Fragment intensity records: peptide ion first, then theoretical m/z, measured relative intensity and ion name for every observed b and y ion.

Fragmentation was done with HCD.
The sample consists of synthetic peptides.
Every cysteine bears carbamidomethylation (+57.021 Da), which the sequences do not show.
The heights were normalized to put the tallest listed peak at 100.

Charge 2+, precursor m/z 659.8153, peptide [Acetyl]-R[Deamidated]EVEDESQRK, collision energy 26
147.113 6 y1
200.103 68 b1
303.214 6 y2
329.146 35 b2
381.691 3 y6++
428.214 19 b3
446.212 5 y7++
495.746 37 y8++
518.305 24 y4
557.257 4 b4
560.267 100 y9++
647.347 41 y5
762.374 32 y6
891.417 77 y7
990.485 53 y8
1119.528 96 y9
1172.518 4 b9

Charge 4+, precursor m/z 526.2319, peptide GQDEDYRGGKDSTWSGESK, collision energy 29
147.113 3 y1
186.087 16 b2
234.145 16 y2
301.114 2 b3
347.164 1 y6++
420.209 6 y4
507.241 17 y5
519.915 42 y14+++
558.257 6 y15+++
601.271 11 y16+++
639.613 100 y17+++
693.320 9 y6
779.368 3 y14++
794.368 4 y7
836.882 5 y15++
881.400 3 y8
996.427 2 y9

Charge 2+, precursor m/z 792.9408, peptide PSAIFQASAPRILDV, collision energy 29
185.092 12 b2
256.129 71 b3
369.213 41 b4
516.282 17 b5
563.804 4 b11++
620.346 8 b12++
644.340 13 b6
676.888 10 b13++
712.435 43 y6
715.377 14 b7
734.401 10 b14++
783.472 23 y7
802.409 3 b8
870.504 52 y8
941.541 61 y9
1069.600 61 y10
1216.668 100 y11
1329.753 18 y12
1400.790 11 y13
1487.822 9 y14

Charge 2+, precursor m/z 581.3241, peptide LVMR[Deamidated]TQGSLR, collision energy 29
175.119 5 y1
213.160 58 b2
288.203 3 y2
331.185 4 y6++
344.200 6 b3
375.235 4 y3
409.728 3 y7++
432.257 22 y4
475.248 30 y8++
501.285 1 b4
524.782 4 y9++
560.315 36 y5
661.363 100 y6
818.448 26 y7
949.488 66 y8
1048.557 4 y9

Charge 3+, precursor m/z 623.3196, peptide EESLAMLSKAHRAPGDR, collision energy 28
175.119 12 y1
259.092 12 b2
346.124 8 b3
440.231 9 y8++
444.220 3 y4
504.278 3 y9++
530.246 2 b5
547.794 25 y10++
604.336 35 y11++
669.857 74 y12++
705.375 100 y13++
761.917 24 y14++
805.433 60 y15++
847.420 3 b16++
869.954 4 y16++

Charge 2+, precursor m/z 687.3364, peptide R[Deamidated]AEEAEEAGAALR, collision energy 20
175.119 27 y1
229.130 44 b2
288.203 26 y2
358.172 25 b3
359.240 49 y3
430.277 23 y4
487.215 24 b4
487.299 100 y5
508.754 2 y10++
558.252 14 b5
558.336 73 y6
573.275 29 y11++
608.794 10 y12++
816.421 91 y8
887.458 79 y9
944.396 3 b9
1015.433 8 b10
1016.501 52 y10
1086.470 7 b11
1145.543 53 y11
1199.554 6 b12
1216.580 9 y12